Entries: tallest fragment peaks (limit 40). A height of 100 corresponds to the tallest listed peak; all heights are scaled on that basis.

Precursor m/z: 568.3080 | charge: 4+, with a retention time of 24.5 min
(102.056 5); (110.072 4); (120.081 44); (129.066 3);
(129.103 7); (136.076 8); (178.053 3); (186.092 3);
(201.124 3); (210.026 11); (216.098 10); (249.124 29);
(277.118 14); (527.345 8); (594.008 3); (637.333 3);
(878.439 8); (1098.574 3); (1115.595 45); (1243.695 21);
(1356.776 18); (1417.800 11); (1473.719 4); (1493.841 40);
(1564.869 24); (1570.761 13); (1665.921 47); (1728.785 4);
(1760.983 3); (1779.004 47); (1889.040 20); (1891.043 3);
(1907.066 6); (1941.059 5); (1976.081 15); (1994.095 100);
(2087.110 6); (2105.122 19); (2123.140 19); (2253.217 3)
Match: FESQLTAHLKPFASGEVRPR
Conf.: very strong
Modifications: none | Mass error: +2.7 ppm | Explained intensity: 84% | Bonds covered: 11 of 19
Annotation: 102.06 [imm(E)], 110.07 [imm(H)], 120.08 [imm(F)], 216.10 [internal-SQ], 249.12 [a2], 277.12 [b2], 527.35 [y4], 1098.57 [y10-NH3], 1115.60 [y10], 1243.70 [y11], 1356.78 [y12], 1493.84 [y13], 1564.87 [y14], 1665.92 [y15], 1760.98 [y16-H2O], 1779.00 [y16], 1889.04 [y17-H2O], 1907.07 [y17], 1976.08 [y18-H2O], 1994.10 [y18], 2105.12 [y19-H2O], 2123.14 [y19]

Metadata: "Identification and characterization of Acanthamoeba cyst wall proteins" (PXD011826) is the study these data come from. Sampled organism(s): Acanthamoeba castellanii str. Neff. The proteins were cleaved with trypsin.